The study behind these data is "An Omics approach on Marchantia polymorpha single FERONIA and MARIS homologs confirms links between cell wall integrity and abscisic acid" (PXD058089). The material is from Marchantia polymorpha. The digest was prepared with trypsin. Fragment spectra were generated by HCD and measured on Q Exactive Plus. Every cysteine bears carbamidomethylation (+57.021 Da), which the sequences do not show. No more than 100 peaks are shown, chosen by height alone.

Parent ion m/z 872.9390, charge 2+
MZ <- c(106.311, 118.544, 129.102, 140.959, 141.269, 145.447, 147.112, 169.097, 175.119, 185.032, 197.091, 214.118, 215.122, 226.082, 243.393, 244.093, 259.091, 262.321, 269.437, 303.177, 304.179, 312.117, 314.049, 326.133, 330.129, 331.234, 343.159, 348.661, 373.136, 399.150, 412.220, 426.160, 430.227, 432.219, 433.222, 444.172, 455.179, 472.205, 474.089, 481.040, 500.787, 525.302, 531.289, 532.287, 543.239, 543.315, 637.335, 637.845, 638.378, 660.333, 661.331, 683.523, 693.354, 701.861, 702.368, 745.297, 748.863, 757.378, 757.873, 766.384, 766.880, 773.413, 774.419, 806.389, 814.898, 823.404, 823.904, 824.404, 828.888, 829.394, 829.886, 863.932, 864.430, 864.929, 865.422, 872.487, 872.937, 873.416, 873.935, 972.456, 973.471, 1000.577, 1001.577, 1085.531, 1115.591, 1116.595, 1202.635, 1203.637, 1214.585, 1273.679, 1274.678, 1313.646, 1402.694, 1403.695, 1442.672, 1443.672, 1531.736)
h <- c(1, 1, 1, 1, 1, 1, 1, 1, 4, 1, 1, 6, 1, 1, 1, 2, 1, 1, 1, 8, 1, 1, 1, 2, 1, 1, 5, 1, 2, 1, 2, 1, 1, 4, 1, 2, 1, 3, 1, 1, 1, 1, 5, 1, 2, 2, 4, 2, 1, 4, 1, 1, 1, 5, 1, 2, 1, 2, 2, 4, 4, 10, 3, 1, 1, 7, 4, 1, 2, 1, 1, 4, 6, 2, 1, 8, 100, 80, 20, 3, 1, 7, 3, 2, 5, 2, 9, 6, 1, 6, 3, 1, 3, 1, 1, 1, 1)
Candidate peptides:
1. VNEEASDKVLEVEQR | near certain
Mass error: -0.3 ppm
Explained intensity: 66%
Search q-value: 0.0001
Fragment annotation: y1+ (175.119), y2+ (303.177), y3+ (432.219), y4+ (531.289), y5+ (660.333), y6+ (773.413), y8+ (1000.577), y8++ (500.787), y9+ (1115.591), y10+ (1202.635), y11+ (1273.679), y11++ (637.335), y12+ (1402.694), y12++ (701.861), y13+ (1531.736), y13++ (766.384), y14++ (823.404), b2+ (214.118), b3+ (343.159), b4+ (472.205), b5+ (543.239), b7+ (745.297), b9+ (972.456), b10+ (1085.531), b11+ (1214.585), b12+ (1313.646), b13+ (1442.672), y12-NH3++ (693.354), y13-H2O++ (757.378), y14-NH3++ (814.898), b2-NH3+ (197.091), b3-NH3+ (326.133), b4-NH3+ (455.179), precursor-H2O++ (863.932), precursor-NH3++ (864.430), precursor++ (872.937), internal NE-H2O (226.082), internal NE (244.093), internal EE (259.091), internal EEA-H2O (312.117), internal EEA (330.129), internal NEE (373.136), internal SDKV (430.227), internal NEEA (444.172), b2+ 13C (215.122), y2+ 13C (304.179), y3+ 13C (433.222), y5+ 13C (661.331), y12++ 13C (702.368), y13++ 13C (766.880), y6+ 13C (774.419), y14++ 13C (823.904), y14++ 13C2 (824.404), precursor-NH3++ 13C (864.929), y8+ 13C (1001.577), y9+ 13C (1116.595), y10+ 13C (1203.637), y11+ 13C (1274.678), y12+ 13C (1403.695), b13+ 13C (1443.672)